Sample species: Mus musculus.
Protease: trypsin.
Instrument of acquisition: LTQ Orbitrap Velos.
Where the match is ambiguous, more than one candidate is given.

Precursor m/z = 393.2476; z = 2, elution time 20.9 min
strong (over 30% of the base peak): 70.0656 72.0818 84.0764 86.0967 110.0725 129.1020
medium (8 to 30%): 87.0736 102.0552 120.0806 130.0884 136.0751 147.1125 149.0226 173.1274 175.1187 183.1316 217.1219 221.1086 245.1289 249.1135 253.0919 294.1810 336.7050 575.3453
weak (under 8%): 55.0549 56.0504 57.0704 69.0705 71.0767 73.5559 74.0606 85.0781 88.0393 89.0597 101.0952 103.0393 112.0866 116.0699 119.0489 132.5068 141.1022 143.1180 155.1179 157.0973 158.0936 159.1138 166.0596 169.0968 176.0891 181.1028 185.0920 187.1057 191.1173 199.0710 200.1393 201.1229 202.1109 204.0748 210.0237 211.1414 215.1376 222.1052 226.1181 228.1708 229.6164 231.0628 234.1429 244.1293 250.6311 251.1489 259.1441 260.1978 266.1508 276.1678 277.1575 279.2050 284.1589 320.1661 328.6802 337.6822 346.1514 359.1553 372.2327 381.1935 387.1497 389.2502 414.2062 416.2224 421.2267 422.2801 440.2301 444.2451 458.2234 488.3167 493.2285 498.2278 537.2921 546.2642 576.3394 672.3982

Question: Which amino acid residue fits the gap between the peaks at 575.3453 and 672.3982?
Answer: The residue matching the gap of 97.0529 is proline (P), residue mass 97.0528.

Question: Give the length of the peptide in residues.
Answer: Residue count: 7.

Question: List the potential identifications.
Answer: LPSVLTR
Match probability: 99%

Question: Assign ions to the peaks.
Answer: 175.1187 y1 | 276.1678 y2 | 389.2502 y3 | 488.3167 y4 | 575.3453 y5 | 672.3982 y6 | 336.7050 y6^2 | 211.1414 b2 | 158.0936 y1-NH3 | 259.1441 y2-NH3 | 266.1508 int. PSV-H2O | 284.1589 int. PSV | 70.0656 imm P | 72.0818 imm V | 74.0606 imm T | 86.0967 imm L/I | 112.0866 imm R-NH3

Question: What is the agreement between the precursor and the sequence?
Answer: By calculation the m/z is 393.2476, which means an error of -0.1 ppm.

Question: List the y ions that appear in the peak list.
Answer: y1, y2, y3, y4, y5 and y6.